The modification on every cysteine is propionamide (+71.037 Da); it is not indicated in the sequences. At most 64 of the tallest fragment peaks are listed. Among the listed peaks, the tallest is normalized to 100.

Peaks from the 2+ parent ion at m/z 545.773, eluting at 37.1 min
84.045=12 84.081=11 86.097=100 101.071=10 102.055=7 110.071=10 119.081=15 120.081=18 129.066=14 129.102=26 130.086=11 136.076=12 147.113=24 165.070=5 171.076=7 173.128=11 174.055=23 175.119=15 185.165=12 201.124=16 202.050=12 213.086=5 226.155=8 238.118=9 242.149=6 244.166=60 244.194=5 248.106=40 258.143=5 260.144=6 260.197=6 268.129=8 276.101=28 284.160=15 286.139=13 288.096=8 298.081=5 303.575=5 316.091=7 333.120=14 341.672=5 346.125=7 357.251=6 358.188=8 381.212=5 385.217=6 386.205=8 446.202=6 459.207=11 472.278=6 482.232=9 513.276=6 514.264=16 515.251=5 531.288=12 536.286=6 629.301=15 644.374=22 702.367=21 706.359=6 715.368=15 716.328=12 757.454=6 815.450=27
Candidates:
- TCLTEDIPK (near certain, 99%)
Formula: C46H79N11O17S | Calculated monoisotopic mass: 1089.5376 Da | Intensity explained: 47% | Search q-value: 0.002 | Source protein: Sterol-4-alpha-carboxylate 3-dehydrogenase, decarboxylating (NSDHL, Q3ZBE9) | Neutral mass: 1089.531 Da
Annotation:
m/z 84.045: imm. E-H2O
m/z 84.081: imm. K-NH3
m/z 86.097: imm. L/I
m/z 102.055: imm. E
m/z 129.102: y1-H2O
m/z 130.086: y1-NH3
m/z 147.113: y1
m/z 226.155: y2-H2O
m/z 244.166: y2
m/z 248.106: a2
m/z 276.101: b2
m/z 346.125: internal-TED
m/z 357.251: y3
m/z 459.207: internal-LTED
m/z 472.278: y4
m/z 702.367: y6
m/z 815.450: y7

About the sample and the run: The sample comes from Bos taurus. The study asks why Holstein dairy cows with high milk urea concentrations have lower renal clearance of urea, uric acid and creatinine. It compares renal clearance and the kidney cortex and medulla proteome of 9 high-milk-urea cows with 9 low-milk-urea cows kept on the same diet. The sample: strain: German Holstein; material: kidney cortex and medulla; medium: total mixed ration, 15% crude protein. Protease used: trypsin. For these measurements the instrument was Q Exactive HF.